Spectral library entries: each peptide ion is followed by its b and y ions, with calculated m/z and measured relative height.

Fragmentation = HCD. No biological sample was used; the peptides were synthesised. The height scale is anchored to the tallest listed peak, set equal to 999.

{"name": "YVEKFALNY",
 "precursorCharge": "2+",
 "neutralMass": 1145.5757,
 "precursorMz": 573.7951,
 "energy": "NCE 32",
 "mass": [182.081,263.139,296.124,392.182,409.208,520.277,667.345,738.382,755.409,851.466,884.451,965.509,983.520],
 "RelativeIntensity": [999,659,539,230,130,160,310,679,240,609,729,130,160],
 "ion": ["y1","b2","y2","b3","y3","b4","b5","b6","y6","b7","y7","b8","y8"]}

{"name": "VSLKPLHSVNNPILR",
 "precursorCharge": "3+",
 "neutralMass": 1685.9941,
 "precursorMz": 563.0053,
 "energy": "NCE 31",
 "mass": [175.119,187.108,249.674,288.203,306.695,388.245,401.287,431.761,456.767,481.295,498.340,525.296,538.317,581.838,595.338,612.383,630.365,638.424,643.864,694.412,726.426,750.954,775.482,794.470,825.494,862.515,912.526,1049.585,1162.669,1189.669,1259.722,1387.817],
 "RelativeIntensity": [250,280,100,70,10,320,40,470,20,60,639,460,120,80,240,290,999,130,50,709,789,240,110,509,330,40,589,120,30,10,140,10],
 "ion": ["y1","b2","y4++","y2","y5++","b7++","y3","b8++","y8++","b9++","y4","y9++","b10++","y10++","b11++","y5","y11++","b6","b12++","y12++","y6","y13++","b7","y14++","y7","b8","y8","y9","y10","b11","y11","y12"]}

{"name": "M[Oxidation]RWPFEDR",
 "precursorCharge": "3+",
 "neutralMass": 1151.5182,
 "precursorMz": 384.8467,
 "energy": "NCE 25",
 "mass": [175.119,245.615,290.146,294.142,304.144,332.158,419.188,490.223,503.249,566.257,663.310,734.344],
 "RelativeIntensity": [430,90,280,60,110,240,999,480,70,619,200,40],
 "ion": ["y1","b3++","y2","b4++","b2","y5++","y3","b3","y7++","y4","y5","b5"]}

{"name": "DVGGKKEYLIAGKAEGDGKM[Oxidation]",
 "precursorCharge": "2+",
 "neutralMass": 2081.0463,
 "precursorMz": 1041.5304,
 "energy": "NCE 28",
 "mass": [351.170,523.218,714.378,723.298,866.449,908.414,934.483,959.007,979.451,984.017,990.525,1092.535,1103.609,1174.647],
 "RelativeIntensity": [444,222,111,111,222,222,111,999,333,333,111,111,222,222],
 "ion": ["y3","y5","b7","y7","b17++","y9","y18++","b19++","y10","y19++","b9","y11","b10","b11"]}

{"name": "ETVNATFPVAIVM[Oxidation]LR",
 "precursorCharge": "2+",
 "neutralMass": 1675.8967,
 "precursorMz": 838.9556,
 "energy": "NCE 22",
 "mass": [175.119,231.098,288.203,330.166,435.238,444.209,457.778,515.246,531.312,534.307,616.294,647.391,674.376,718.428,723.911,763.362,817.496,914.549,959.483,1030.520,1061.618,1143.604,1162.665,1233.702,1347.745],
 "RelativeIntensity": [20,20,10,20,50,40,20,120,20,110,90,60,30,80,40,120,20,999,10,10,320,20,280,80,80],
 "ion": ["y1","b2","y2","b3","y3","b4","y8++","b5","y9++","y4","b6","y5","y12++","y6","y13++","b7","y7","y8","b9","b10","y9","b11","y10","y11","y12"]}

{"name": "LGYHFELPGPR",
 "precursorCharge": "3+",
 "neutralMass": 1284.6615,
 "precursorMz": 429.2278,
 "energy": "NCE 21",
 "mass": [171.113,213.627,270.169,272.172,329.193,374.177,426.246,430.719,471.235,476.754,479.245,539.330,558.285,586.796,618.303,668.373,747.346,815.441,860.430],
 "RelativeIntensity": [30,599,30,30,140,100,999,90,20,80,10,50,90,539,20,30,390,50,170],
 "ion": ["b2","y4++","y5++","y2","y3","b6++","y4","b7++","b4","y8++","b8++","y5","y9++","y10++","b5","y6","b6","y7","b7"]}

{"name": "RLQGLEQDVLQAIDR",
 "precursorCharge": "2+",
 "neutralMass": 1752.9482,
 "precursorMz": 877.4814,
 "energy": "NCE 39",
 "mass": [175.119,270.192,290.146,398.251,403.230,413.233,455.272,470.746,474.267,568.357,602.326,676.370,697.399,715.410,814.478,825.458,929.505,940.485,1039.553,1057.564,1152.637,1186.606,1280.696,1299.690,1351.733,1356.712,1464.817,1484.770,1579.844,1597.854],
 "RelativeIntensity": [999,70,70,80,50,20,30,120,120,100,70,20,240,60,490,100,90,939,280,140,180,90,60,60,60,130,20,30,120,110],
 "ion": ["y1","b2","y2","b3","y3","b7++","b4","b8++","y4","b5","y5","b12++","b6","y6","y7","b7","y8","b8","b9","y9","b10","y10","b11","y11","b12","y12","b13","y13","b14","y14"]}

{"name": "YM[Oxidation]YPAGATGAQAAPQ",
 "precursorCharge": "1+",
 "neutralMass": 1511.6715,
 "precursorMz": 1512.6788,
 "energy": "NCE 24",
 "mass": [244.129,743.368,770.318,814.405,871.365,928.387,999.424,1039.517,1127.483,1198.520,1202.580,1269.557,1366.610],
 "RelativeIntensity": [20,50,40,10,60,30,90,140,120,220,90,999,20],
 "ion": ["y2","y8","b7","y9","b8","b9","b10","y12","b11","b12","y13","b13","b14"]}

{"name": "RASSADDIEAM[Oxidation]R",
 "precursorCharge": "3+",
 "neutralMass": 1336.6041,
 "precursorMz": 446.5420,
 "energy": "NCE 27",
 "mass": [175.119,294.640,315.178,318.163,322.154,352.154,393.191,402.210,473.247,522.234,588.274,635.318,703.301,750.345,816.385,865.372],
 "RelativeIntensity": [40,20,20,40,30,30,260,80,170,649,190,70,999,30,100,10],
 "ion": ["y1","b6++","b3","y5++","y2","b7++","y3","b4","b5","y4","b6","y5","b7","y6","b8","y7"]}

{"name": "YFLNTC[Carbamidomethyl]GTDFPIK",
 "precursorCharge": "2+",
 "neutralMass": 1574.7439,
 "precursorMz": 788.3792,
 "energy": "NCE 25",
 "mass": [147.113,260.197,311.139,357.250,424.223,504.318,519.750,538.266,576.771,619.345,633.313,639.314,706.848,720.393,777.414,799.344,937.445,1038.492,1072.440,1152.535,1219.509,1265.620,1412.688],
 "RelativeIntensity": [90,20,999,360,180,240,40,90,40,60,230,70,80,40,250,20,360,380,40,589,30,440,20],
 "ion": ["y1","y2","b2","y3","b3","y4","y9++","b4","y10++","y5","y11++","b5","y12++","y6","y7","b6","y8","y9","b9","y10","b10","y11","y12"]}

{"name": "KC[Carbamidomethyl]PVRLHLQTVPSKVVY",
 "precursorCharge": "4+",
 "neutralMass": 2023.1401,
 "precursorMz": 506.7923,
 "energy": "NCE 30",
 "mass": [182.081,281.150,289.133,346.703,378.218,411.901,424.243,444.924,446.253,446.761,502.795,508.313,566.824,567.332,582.007,595.345,615.029,617.348,666.882,692.398,758.924,791.466],
 "RelativeIntensity": [659,40,80,549,310,440,60,30,130,50,240,40,390,230,20,180,10,999,160,909,20,20],
 "ion": ["y1","y2","b2","y6++","b9+++","b10+++","y11+++","b11+++","b7++","y8++","b8++","y4","b9++","y10++","b15+++","y5","b16+++","b10++","b11++","y6","b13++","y7"]}

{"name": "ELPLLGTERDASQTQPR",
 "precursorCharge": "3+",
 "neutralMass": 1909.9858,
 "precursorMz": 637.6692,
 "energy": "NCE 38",
 "mass": [175.119,243.134,272.172,340.187,400.230,501.278,529.771,594.292,629.337,644.816,673.326,716.369,729.868,786.410,787.406,834.937,902.433,1187.576],
 "RelativeIntensity": [50,80,110,20,30,70,100,40,40,60,669,80,999,480,300,639,110,20],
 "ion": ["y1","b2","y2","b3","y3","y4","y9++","y10++","y5","y11++","y12++","y6","y13++","y14++","y7","y15++","y8","y10"]}

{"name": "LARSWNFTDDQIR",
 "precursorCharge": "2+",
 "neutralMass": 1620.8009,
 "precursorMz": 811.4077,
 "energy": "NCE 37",
 "mass": [175.119,185.128,288.203,341.230,416.262,428.262,531.289,614.341,646.315,728.384,747.363,754.866,875.452,894.432,976.500,1008.474,1091.527,1194.554,1206.554,1281.586,1334.612,1447.696],
 "RelativeIntensity": [699,120,100,250,999,50,689,80,100,170,240,40,100,210,90,340,529,150,729,320,170,40],
 "ion": ["y1","b2","y2","b3","y3","b4","y4","b5","y5","b6","y6","y12++","b7","y7","b8","y8","b9","y9","b10","y10","b11","b12"]}